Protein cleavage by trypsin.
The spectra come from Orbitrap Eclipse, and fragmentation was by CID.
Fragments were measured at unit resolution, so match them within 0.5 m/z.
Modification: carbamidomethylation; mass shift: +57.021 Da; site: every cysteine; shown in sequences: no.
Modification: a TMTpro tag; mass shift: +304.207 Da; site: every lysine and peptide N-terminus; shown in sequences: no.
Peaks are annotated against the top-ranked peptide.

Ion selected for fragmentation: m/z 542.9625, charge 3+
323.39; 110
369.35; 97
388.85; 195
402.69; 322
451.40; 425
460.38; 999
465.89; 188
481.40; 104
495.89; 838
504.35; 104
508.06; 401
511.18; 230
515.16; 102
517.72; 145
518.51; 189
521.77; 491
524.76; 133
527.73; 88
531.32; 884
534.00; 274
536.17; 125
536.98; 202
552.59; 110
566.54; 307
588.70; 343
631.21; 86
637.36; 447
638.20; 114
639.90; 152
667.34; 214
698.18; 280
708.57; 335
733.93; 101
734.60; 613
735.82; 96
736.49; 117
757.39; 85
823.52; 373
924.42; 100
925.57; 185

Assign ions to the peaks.
- y1, 451.40
- y2, 566.54
- y3, 637.36
- y4, 708.57
- y5, 823.52
- y7++, 524.76
- b3, 667.34
- b4++, 402.69
- b5++, 460.38
- b6++, 495.89
- b7++, 531.32
- y8++ or b8++, 588.70
- y3 13C, 638.20

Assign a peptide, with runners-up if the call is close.
FQSHDAADK
Match probability: 99%
Close rivals: none